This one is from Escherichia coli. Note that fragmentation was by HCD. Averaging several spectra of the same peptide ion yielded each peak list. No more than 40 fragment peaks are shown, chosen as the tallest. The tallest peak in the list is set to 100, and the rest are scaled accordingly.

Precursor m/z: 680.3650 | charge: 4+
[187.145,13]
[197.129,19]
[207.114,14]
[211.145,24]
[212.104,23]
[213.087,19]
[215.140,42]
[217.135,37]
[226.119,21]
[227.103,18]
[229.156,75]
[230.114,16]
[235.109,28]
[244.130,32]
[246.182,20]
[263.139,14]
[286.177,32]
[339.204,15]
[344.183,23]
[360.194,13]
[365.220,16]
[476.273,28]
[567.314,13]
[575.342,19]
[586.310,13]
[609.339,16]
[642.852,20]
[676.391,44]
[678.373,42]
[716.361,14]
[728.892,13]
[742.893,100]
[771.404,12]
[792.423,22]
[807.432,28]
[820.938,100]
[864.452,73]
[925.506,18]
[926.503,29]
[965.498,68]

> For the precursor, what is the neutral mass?
First m/z − 1.00728, then × 4: 2717.431 Da.

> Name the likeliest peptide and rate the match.
PFKLDDVREALAEVGITGMTVTEVK
Match confidence: confident, 99%

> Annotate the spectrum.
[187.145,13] [internal-IT-CO]
[197.129,19] [internal-IT-H2O]
[207.114,14] [n/a]
[211.145,24] [n/a]
[212.104,23] [n/a]
[213.087,19] [n/a]
[215.140,42] [internal-IT]
[217.135,37] [a2]
[226.119,21] [n/a]
[227.103,18] [n/a]
[229.156,75] [y2-NH3]
[230.114,16] [n/a]
[235.109,28] [n/a]
[244.130,32] [n/a]
[246.182,20] [y2]
[263.139,14] [n/a]
[286.177,32] [n/a]
[339.204,15] [n/a]
[344.183,23] [n/a]
[360.194,13] [n/a]
[365.220,16] [n/a]
[476.273,28] [y4]
[567.314,13] [n/a]
[575.342,19] [y5]
[586.310,13] [b10++]
[609.339,16] [n/a]
[642.852,20] [b11++]
[676.391,44] [y6]
[678.373,42] [b12++]
[716.361,14] [b6]
[728.892,13] [n/a]
[742.893,100] [b13++]
[771.404,12] [n/a]
[792.423,22] [b14++]
[807.432,28] [y7]
[820.938,100] [b15++]
[864.452,73] [y8]
[925.506,18] [n/a]
[926.503,29] [n/a]
[965.498,68] [y9]

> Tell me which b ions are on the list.
b6, b10, b11, b12, b13, b14 and b15.

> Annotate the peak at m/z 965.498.
m/z 965.498 corresponds to y9, i.e. the last 9 residues (TGMTVTEVK), charge 1+.